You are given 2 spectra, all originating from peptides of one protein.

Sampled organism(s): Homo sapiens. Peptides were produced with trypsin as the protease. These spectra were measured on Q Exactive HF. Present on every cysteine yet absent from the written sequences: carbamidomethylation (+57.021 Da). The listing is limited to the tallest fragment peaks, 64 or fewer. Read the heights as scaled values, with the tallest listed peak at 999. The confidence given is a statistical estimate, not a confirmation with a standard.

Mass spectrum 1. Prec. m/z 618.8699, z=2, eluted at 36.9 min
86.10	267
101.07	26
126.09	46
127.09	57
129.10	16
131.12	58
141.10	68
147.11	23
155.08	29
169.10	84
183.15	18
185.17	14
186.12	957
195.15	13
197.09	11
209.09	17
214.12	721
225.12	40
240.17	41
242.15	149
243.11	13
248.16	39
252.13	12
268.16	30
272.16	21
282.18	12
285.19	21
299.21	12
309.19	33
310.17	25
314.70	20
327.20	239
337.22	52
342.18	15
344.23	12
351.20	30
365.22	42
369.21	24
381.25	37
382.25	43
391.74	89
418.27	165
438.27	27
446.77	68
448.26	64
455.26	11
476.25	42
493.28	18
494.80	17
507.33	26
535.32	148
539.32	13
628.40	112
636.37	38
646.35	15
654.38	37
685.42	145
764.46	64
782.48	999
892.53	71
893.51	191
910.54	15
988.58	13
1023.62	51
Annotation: [(86.10, "immonium L/I"), (101.07, "immonium Q"), (126.09, "immonium K(ac)-NH3"), (127.09, "int. PG-CO"), (129.10, "y1-H2O"), (147.11, "y1"), (155.08, "int. PG"), (186.12, "a2"), (197.09, "b2-NH3"), (214.12, "b2"), (242.15, "int. IQ"), (248.16, "y2"), (252.13, "int. PGP"), (268.16, "int. GPI"), (272.16, "int. K[Acetyl]T"), (299.21, "a3"), (309.19, "b3-H2O"), (310.17, "b3-NH3"), (314.70, "y5++"), (327.20, "b3"), (365.22, "int. PGPI"), (381.25, "int. PIK[Acetyl]"), (391.74, "y7++"), (418.27, "y3"), (438.27, "int. VIQP"), (446.77, "y8-H2O++"), (455.26, "b4"), (535.32, "int. PGPIK[Acetyl]"), (628.40, "y5"), (636.37, "int. PGPIK[Acetyl]T"), (685.42, "y6"), (764.46, "y7-H2O"), (782.48, "y7"), (892.53, "y8-H2O"), (893.51, "y8-NH3"), (910.54, "y8"), (1023.62, "y9")]
Candidate: NVIQPGPIK[Acetyl]TK [firm]

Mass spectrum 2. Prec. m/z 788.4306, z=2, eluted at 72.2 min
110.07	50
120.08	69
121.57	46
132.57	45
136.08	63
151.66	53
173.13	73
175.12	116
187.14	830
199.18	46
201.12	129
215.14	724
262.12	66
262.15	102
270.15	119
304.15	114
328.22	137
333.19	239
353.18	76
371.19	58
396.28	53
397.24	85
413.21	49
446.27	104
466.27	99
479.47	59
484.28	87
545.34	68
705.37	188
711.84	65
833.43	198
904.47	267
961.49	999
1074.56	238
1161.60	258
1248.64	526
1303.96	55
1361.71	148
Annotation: [(173.13, "int. LS-CO"), (175.12, "y1"), (187.14, "a2"), (201.12, "int. LS"), (215.14, "b2"), (262.15, "y2"), (328.22, "b3"), (333.19, "y3"), (397.24, "b4-H2O"), (446.27, "y4"), (484.28, "b5-H2O"), (545.34, "y5"), (705.37, "y6"), (833.43, "y7"), (904.47, "y8"), (961.49, "y9"), (1074.56, "y10"), (1161.60, "y11"), (1248.64, "y12"), (1361.71, "y13")]
Candidate: TLLSSLGAQCVIASR [firm]

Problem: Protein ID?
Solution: 2,4-dienoyl-CoA reductase [(3E)-enoyl-CoA-producing], mitochondrial (DECR1, Q16698).

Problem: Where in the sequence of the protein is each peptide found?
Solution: TLLSSLGAQCVIASR (77-91), NVIQPGPIKTK (236-246).

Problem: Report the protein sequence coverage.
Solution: 8% of the protein: 26 of 335 residues.